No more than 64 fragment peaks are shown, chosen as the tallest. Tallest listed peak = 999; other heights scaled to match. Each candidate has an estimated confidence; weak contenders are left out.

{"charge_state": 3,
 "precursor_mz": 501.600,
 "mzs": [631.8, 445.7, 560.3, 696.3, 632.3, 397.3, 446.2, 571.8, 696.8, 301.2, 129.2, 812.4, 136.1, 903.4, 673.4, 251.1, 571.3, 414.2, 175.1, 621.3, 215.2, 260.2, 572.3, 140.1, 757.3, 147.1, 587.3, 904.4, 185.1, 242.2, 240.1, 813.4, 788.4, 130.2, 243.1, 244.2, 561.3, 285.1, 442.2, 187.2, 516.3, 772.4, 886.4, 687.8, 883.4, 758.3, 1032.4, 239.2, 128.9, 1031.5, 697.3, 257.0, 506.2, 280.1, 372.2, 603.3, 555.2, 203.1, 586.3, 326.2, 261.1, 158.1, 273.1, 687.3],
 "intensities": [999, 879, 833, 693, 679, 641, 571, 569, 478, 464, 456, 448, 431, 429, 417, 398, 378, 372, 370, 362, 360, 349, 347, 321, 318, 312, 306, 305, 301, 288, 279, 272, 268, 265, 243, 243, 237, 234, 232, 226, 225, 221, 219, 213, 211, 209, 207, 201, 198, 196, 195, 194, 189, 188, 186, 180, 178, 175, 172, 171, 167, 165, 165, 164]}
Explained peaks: 560.3 is y4; 397.3 is y3; 136.1 is imm Y; 903.4 is y7; 673.4 is y5; 260.2 is y2; 147.1 is y1; 904.4 is y7 M+1; 242.2 is y2-H2O; 788.4 is y6; 561.3 is y4 M+1; 516.3 is y8++; 687.8 is y11++; 1031.5 is y8; 203.1 is a2; 326.2 is b3-H2O
Suggested sequence: ETIQKDDLYHLK
Match confidence: 0.99
Could also be: none in contention
Modifications: none | Molecular formula: C67H107N17O22 | Theoretical neutral mass: 1501.7777 Da | Source protein: Transcriptional regulator, LysR family (Tery_2009, Q113R7) | Residues: 187-198

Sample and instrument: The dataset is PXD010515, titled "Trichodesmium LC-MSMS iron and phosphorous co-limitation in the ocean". Species of origin: Trichodesmium erythraeum IMS101. Conditions of this sample: strain: IMS101. The proteins underwent trypsin digestion. Note that the instrument was Orbitrap Fusion. Expect fragment mass errors of up to 0.5 m/z.